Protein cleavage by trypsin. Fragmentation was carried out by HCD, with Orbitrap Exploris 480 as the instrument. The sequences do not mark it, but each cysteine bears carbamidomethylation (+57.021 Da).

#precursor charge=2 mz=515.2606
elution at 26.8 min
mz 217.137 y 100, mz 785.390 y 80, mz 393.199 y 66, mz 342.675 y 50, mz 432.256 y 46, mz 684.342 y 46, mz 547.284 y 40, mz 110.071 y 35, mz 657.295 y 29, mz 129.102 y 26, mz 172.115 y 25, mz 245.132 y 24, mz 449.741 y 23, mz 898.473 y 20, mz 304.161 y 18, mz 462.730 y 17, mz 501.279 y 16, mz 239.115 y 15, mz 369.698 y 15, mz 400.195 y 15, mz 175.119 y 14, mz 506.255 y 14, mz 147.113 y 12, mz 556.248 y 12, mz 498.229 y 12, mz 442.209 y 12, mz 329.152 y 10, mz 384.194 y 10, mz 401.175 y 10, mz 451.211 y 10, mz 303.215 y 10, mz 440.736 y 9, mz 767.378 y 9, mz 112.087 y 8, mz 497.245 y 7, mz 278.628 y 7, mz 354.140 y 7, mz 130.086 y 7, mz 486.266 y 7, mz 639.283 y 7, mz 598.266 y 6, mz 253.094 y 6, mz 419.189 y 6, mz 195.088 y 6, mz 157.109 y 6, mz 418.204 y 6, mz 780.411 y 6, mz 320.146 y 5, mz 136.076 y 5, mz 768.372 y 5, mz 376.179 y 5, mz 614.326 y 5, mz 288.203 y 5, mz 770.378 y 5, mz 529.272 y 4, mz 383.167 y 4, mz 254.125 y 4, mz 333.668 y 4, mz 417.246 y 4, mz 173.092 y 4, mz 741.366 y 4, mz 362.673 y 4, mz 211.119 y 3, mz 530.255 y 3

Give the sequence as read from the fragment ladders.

The precursor ion (m/z 515.2606, charge 2+) has a neutral mass of 1028.507 Da.

y ladder from the C-terminus, baseline water + proton = 19.018:
y1 147.113: +128.095 = K
y2 303.215: +156.102 = R
y3 432.256: +129.041 = E
y4 547.284: +115.028 = D
y5 684.342: +137.058 = H
y6 785.390: +101.048 = T
y7 898.473: +113.083 = L/I
Subtract the last y ion from the whole peptide (MH+): 131.04 = M

With a proton (1.007) as the starting point, the b ladder from the N-terminus reads:
b2 245.132: +244.125 = a gap, perhaps F + P, or L/I + M
b ion 598.266: +353.134 = an unread stretch
The gap from the last b ion to the whole peptide (MH+, less water) is 413.24, which corresponds to an unread stretch

Match = MLTHDERK, mass (calc.) = 1028.507 Da. The steps do not tell L from I, so the letters chosen there are not shown by the ladders.

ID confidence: near certain
Annotation: {"a2": 217.137, "y6": 785.390, "y6 2+": 393.199, "y5 2+": 342.675, "y3": 432.256, "y5": 684.342, "y4": 547.284, "Imm-H": 110.071, "y1-H2O": 129.102, "b2": 245.132, "y7 2+": 449.741, "y7": 898.473, "internal TH": 239.115, "precursor-H2O 2+": 506.255, "y1": 147.113, "b7 2+": 442.209, "y6-H2O 2+": 384.194, "internal DER": 401.175, "y2": 303.215, "y7-H2O 2+": 440.736, "y6-H2O": 767.378, "Imm-R-NH3": 112.087, "internal THD": 354.140, "y1-NH3": 130.086, "b5": 598.266, "internal HD": 253.094, "y4-H2O": 529.272, "internal DER-H2O": 383.167, "y5-H2O 2+": 333.668, "internal TH-CO": 211.119, "y4-NH3": 530.255}